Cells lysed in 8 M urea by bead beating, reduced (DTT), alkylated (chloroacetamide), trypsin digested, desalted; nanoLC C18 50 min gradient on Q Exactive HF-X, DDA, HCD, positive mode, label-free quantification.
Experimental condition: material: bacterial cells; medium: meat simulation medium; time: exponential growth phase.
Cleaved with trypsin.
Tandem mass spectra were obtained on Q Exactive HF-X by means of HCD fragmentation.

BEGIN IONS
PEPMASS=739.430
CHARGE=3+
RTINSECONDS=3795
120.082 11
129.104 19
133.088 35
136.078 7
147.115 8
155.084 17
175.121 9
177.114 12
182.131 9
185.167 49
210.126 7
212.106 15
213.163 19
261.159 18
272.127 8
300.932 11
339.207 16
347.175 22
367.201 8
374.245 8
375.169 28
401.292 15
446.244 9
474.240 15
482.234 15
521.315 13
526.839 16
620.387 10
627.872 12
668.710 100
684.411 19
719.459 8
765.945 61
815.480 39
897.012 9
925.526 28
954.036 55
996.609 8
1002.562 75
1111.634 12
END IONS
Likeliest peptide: VLPGGYVYLSDLLGRPDILR
Posterior probability: 0.99
Chemical formula: C103H166N26O28 | Calculated mass: 2215.2365 Da | Measured neutral mass: 2215.268 Da | Order not shown by the fragments: V1-L2, S10-D11, L12-D17
Matched peaks:
175.121,y1
401.292,y3
526.839,y9^2
627.872,y11^2
684.411,y12^2
765.945,y13^2
815.480,y14^2
897.012,y15^2
925.526,y16^2
954.036,y17^2
1002.562,y18^2
668.710,y18^3
213.163,b2
185.167,a2
155.084,int PG
212.106,int PGG
375.169,int PGGY
474.240,int PGGYV
136.078,imm(Y)